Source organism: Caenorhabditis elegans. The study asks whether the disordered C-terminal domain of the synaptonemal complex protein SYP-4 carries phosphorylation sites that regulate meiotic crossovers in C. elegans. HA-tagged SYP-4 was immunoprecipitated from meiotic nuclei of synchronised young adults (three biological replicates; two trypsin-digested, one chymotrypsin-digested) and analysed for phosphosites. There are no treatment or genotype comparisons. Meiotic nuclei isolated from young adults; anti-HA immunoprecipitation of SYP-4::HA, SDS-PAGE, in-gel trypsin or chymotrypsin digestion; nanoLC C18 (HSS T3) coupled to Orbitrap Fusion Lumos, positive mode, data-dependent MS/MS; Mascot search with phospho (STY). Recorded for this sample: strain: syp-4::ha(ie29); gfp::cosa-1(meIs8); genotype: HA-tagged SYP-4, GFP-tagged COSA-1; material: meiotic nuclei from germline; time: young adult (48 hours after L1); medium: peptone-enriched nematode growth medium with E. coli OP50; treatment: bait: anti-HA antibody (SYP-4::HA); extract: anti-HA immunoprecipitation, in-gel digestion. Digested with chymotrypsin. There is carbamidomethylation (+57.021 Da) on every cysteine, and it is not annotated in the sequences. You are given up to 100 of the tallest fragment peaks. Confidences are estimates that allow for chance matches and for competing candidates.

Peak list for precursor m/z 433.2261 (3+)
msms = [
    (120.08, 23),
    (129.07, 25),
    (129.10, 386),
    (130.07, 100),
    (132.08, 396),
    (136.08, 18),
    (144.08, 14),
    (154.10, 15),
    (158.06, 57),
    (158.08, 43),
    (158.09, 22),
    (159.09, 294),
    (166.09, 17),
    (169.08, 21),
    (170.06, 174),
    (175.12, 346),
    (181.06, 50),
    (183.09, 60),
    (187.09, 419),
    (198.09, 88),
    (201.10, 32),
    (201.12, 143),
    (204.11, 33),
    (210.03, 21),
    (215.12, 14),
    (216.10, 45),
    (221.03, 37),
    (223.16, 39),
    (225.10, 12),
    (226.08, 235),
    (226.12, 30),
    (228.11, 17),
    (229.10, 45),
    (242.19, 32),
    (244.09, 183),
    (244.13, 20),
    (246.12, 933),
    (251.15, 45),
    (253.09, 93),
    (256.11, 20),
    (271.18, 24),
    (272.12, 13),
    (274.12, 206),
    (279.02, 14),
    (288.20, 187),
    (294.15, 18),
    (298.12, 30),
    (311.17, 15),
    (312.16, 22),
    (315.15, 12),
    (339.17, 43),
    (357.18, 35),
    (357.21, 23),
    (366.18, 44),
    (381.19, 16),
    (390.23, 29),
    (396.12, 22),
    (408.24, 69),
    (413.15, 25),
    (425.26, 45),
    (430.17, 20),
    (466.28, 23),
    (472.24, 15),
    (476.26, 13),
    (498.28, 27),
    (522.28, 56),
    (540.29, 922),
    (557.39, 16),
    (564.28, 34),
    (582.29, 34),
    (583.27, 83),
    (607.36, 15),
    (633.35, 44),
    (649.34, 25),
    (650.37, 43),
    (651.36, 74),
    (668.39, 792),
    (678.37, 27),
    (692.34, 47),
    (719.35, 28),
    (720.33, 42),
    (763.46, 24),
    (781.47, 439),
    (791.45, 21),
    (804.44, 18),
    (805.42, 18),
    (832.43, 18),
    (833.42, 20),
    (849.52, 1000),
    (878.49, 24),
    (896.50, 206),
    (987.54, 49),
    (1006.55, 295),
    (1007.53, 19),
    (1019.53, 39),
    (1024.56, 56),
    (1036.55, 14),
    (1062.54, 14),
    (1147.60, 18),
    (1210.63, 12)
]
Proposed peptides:
1. SWQDIKDHIR (0.99)
Explained intensity: 56% | Cleavages seen: 9 of 9 | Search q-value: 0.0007 | Protein: Probable splicing factor, arginine/serine-rich 2 (rsp-2, Q23120) | Protein positions: 124-133 | Precursor neutral mass: 1296.656 Da
Peak identities: 175.12 y1, 288.20 y2, 425.26 y3, 540.29 y4, 668.39 y5, 781.47 y6, 896.50 y7, 1024.56 y8, 1210.63 y9, 274.12 b2, 158.09 y1-17, 271.18 y2-17, 408.24 y3-17, 522.28 y4-18, 650.37 y5-18, 651.36 y5-17, 763.46 y6-18, 878.49 y7-18, 1006.55 y8-18, 1007.53 y8-17, 256.11 b2-18, 246.12 a2, 216.10 internal-QD-28, 223.16 internal-HI-28, 225.10 internal-DH-28, 242.19 internal-IK, 244.09 internal-QD, 244.13 internal-KD, 251.15 internal-HI, 253.09 internal-DH, 315.15 internal-WQ, 357.18 internal-QDI, 357.21 internal-DIK, 366.18 internal-DHI, 381.19 internal-KDH, 430.17 internal-WQD, 472.24 internal-DIKD, 159.09 W immonium